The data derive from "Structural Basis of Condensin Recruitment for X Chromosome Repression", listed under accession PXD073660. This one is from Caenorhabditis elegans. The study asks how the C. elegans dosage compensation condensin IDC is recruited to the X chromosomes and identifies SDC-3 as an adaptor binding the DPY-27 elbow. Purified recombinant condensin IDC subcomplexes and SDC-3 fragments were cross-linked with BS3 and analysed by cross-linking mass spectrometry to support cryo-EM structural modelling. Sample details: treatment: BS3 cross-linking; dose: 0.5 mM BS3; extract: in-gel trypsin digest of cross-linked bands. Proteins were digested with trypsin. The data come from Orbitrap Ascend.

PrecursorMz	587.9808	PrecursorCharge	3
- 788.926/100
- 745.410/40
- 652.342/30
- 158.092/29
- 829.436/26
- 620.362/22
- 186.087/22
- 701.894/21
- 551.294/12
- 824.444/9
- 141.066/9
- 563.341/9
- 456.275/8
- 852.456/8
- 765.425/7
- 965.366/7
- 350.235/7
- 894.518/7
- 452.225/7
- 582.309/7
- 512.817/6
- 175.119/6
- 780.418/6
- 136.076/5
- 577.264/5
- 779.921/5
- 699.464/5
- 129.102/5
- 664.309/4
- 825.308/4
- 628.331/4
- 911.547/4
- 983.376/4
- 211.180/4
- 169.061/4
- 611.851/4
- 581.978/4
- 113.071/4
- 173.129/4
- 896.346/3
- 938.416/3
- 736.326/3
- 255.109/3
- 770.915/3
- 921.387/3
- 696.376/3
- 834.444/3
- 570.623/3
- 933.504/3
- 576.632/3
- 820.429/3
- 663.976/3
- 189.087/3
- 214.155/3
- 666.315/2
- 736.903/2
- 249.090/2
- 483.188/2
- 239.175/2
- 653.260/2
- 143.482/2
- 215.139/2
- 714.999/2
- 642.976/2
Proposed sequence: NASSYNTLPDVK(fo)LRR
Match confidence: very likely
PTMs: formylation on K12 | Calculated monoisotopic mass: 1760.9169 Da | Error: +2.1 ppm | Share of listed intensity explained: 62% | Bonds covered: 10 of 14 | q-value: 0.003 | Protein: Mitotic chromosome and X-chromosome-associated protein mix-1 (mix-1, Q09591) | Location: 591-605 | Organism: Caenorhabditis elegans | Residues whose order the peaks leave open: P9-D10, V11-R14
Annotation:
788.926,y13^2
745.410,y12^2
158.092,a2
620.362,y10^2
186.087,b2
701.894,y11^2
824.444,y14^2
563.341,y9^2
456.275,y7^2
350.235,y5^2
894.518,y7-17
582.309,precursor-17^3
512.817,y8^2
175.119,y1
780.418,y13-17^2
136.076,Imm-Y
779.921,y13-18^2
699.464,y5
911.547,y7
169.061,b2-17
611.851,y10-17^2
581.978,precursor-18^3
255.109,b3-18
736.903,y12-17^2
215.139,int TL